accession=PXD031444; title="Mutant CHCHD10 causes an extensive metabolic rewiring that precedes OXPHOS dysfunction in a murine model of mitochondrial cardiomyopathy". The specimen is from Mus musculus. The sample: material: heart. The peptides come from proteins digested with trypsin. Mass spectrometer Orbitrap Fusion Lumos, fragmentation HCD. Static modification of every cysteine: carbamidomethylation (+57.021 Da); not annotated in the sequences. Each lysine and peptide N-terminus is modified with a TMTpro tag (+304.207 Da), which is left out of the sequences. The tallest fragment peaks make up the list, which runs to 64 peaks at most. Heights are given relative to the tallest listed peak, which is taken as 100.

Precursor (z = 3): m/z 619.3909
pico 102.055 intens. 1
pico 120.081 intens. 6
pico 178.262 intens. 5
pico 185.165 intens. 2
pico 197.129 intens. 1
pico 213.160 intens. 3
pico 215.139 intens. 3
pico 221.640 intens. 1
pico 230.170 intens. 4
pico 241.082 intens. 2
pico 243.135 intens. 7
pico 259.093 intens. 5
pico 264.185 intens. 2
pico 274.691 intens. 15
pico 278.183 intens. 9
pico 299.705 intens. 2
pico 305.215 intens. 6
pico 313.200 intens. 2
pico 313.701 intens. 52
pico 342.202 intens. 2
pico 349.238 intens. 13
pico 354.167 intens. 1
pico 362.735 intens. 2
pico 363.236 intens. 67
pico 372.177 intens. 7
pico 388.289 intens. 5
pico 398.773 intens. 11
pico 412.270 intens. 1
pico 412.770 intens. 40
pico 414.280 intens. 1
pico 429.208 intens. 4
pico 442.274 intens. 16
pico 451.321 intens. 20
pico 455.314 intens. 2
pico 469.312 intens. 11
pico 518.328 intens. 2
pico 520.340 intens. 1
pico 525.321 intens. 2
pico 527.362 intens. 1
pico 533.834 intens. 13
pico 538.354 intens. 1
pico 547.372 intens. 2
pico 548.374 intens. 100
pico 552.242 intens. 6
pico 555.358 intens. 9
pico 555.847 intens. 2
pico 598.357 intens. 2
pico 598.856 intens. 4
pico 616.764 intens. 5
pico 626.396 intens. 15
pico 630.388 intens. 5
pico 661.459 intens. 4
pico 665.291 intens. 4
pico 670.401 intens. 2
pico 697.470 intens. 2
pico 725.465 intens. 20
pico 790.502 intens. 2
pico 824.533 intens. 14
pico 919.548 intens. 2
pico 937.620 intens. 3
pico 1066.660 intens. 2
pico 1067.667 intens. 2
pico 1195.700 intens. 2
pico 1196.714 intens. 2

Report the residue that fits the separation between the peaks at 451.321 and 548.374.
The spacing comes out at 97.053. That corresponds to proline (P), residue mass 97.053.

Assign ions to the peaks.
* 451.32 = y1 +K
* 548.37 = y2 +P
* 274.69 = y2^2
* 661.46 = y3 +I
* 790.50 = y4 +E
* 919.55 = y5 +E
* 442.27 = b1 +H
* 221.64 = b1^2
* 555.36 = b2 +I
* 278.18 = b2^2
* 626.40 = b3 +A
* 313.70 = b3^2
* 725.47 = b4 +V
* 363.24 = b4^2
* 824.53 = b5 +V
* 412.77 = b5^2
* 937.62 = b6 +L
* 469.31 = b6^2
* 1066.66 = b7 +E
* 533.83 = b7^2
* 1195.70 = b8 +E
* 598.36 = b8^2
* 414.28 = a1
* 527.36 = a2
* 697.47 = a4
* 185.17 = int(VL-CO)
* 213.16 = int(VL)
* 215.14 = int(LE-CO)
* 241.08 = int(EE-H2O)
* 243.14 = int(LE)
* 259.09 = int(EE)
* 342.20 = int(VLE)
* 354.17 = int(LEE-H2O)
* 372.18 = int(LEE)
* 102.06 = imm E
* 305.22 = cleaved tag
* 1067.67 = b7+i

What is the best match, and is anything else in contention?
HIAVVLEEIPK - 0.99